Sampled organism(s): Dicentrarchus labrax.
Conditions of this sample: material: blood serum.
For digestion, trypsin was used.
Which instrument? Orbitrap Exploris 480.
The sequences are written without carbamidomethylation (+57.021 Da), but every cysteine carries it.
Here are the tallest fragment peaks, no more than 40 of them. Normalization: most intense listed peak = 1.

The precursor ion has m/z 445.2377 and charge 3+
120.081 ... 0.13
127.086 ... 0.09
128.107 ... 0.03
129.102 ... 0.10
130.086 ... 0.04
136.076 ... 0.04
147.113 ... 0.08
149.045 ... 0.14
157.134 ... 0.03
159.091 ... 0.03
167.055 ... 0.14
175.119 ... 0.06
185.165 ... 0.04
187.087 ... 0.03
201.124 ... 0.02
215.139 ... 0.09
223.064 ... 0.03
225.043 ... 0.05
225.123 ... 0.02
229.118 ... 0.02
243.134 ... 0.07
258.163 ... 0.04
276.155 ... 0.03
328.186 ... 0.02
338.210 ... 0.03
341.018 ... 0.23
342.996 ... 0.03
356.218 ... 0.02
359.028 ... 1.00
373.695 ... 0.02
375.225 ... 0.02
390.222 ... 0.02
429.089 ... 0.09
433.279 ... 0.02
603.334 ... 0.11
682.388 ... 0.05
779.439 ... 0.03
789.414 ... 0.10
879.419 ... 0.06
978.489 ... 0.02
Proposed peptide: IELVDW[+15.9949]EGTKK
Confidence: leaning
Identified fragments:
129.102,y1-H2O
215.139,a2
147.113,y1
243.134,b2
879.419,y7
130.086,y1-NH3
159.091,W immonium
338.210,b3-H2O
225.123,b2-H2O
373.695,y6-H2O^2
978.489,y8
433.279,y4
356.218,b3